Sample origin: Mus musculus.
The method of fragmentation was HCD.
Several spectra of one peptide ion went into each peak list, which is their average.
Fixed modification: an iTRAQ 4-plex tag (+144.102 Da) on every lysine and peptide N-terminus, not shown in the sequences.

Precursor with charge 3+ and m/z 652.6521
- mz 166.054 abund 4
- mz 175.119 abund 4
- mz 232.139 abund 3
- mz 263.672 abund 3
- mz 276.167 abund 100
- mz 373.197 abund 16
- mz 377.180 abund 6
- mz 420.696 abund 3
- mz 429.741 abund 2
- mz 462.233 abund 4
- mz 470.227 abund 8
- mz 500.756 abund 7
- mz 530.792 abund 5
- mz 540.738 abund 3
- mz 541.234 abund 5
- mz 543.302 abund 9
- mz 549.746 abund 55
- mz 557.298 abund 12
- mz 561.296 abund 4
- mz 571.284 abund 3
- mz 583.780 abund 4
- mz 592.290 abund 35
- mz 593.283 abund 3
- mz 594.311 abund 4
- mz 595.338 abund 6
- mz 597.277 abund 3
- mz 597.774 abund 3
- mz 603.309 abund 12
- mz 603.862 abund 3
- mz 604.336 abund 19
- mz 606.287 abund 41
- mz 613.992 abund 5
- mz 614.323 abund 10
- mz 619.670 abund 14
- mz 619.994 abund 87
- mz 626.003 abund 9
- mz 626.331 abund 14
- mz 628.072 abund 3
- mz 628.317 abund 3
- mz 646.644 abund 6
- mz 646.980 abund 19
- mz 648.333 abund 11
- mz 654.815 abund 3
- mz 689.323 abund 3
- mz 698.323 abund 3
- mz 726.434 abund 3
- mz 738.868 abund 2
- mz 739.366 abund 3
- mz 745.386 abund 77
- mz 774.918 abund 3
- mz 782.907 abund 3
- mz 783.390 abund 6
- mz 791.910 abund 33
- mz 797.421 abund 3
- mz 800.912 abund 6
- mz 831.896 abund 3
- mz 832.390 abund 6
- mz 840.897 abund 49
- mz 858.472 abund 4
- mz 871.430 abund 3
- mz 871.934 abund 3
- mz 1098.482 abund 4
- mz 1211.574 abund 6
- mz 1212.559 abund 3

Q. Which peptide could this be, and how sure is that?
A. RRS(ph)ESSGNLPSVADTR
Certainty: good

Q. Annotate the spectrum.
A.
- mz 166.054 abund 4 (n/a)
- mz 175.119 abund 4 (y1)
- mz 232.139 abund 3 (n/a)
- mz 263.672 abund 3 (b3-H3PO4(2+))
- mz 276.167 abund 100 (y2)
- mz 373.197 abund 16 (y7(2+))
- mz 377.180 abund 6 (b4(2+))
- mz 420.696 abund 3 (b5(2+))
- mz 429.741 abund 2 (y8(2+))
- mz 462.233 abund 4 (y4)
- mz 470.227 abund 8 (PSVAD internal)
- mz 500.756 abund 7 (b8-H3PO4(2+))
- mz 530.792 abund 5 (n/a)
- mz 540.738 abund 3 (b8-H2O(2+))
- mz 541.234 abund 5 (b8-NH3(2+))
- mz 543.302 abund 9 (n/a)
- mz 549.746 abund 55 (b8(2+))
- mz 557.298 abund 12 (b9-H3PO4(2+))
- mz 561.296 abund 4 (y5)
- mz 571.284 abund 3 (n/a)
- mz 583.780 abund 4 (n/a)
- mz 592.290 abund 35 (n/a)
- mz 593.283 abund 3 (n/a)
- mz 594.311 abund 4 (n/a)
- mz 595.338 abund 6 (n/a)
- mz 597.277 abund 3 (b9-H2O(2+))
- mz 597.774 abund 3 (b9-NH3(2+))
- mz 603.309 abund 12 (n/a)
- mz 603.862 abund 3 (n/a)
- mz 604.336 abund 19 (n/a)
- mz 606.287 abund 41 (b9(2+))
- mz 613.992 abund 5 (n/a)
- mz 614.323 abund 10 (n/a)
- mz 619.670 abund 14 (n/a)
- mz 619.994 abund 87 (precursor-H3PO4(3+))
- mz 626.003 abund 9 (n/a)
- mz 626.331 abund 14 (n/a)
- mz 628.072 abund 3 (n/a)
- mz 628.317 abund 3 (n/a)
- mz 646.644 abund 6 (precursor-H2O(3+))
- mz 646.980 abund 19 (precursor-NH3(3+))
- mz 648.333 abund 11 (y6)
- mz 654.815 abund 3 (b10(2+))
- mz 689.323 abund 3 (b11-H2O(2+))
- mz 698.323 abund 3 (n/a)
- mz 726.434 abund 3 (n/a)
- mz 738.868 abund 2 (n/a)
- mz 739.366 abund 3 (n/a)
- mz 745.386 abund 77 (y7)
- mz 774.918 abund 3 (n/a)
- mz 782.907 abund 3 (n/a)
- mz 783.390 abund 6 (b13(2+))
- mz 791.910 abund 33 (b14-H3PO4(2+))
- mz 797.421 abund 3 (n/a)
- mz 800.912 abund 6 (n/a)
- mz 831.896 abund 3 (b14-H2O(2+))
- mz 832.390 abund 6 (b14-NH3(2+))
- mz 840.897 abund 49 (b14(2+))
- mz 858.472 abund 4 (y8)
- mz 871.430 abund 3 (n/a)
- mz 871.934 abund 3 (n/a)
- mz 1098.482 abund 4 (b8)
- mz 1211.574 abund 6 (b9)
- mz 1212.559 abund 3 (b9 iso1)

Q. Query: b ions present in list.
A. b4, b5, b8, b9, b10, b13 and b14.

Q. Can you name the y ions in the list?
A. y1, y2, y4, y5, y6, y7 and y8.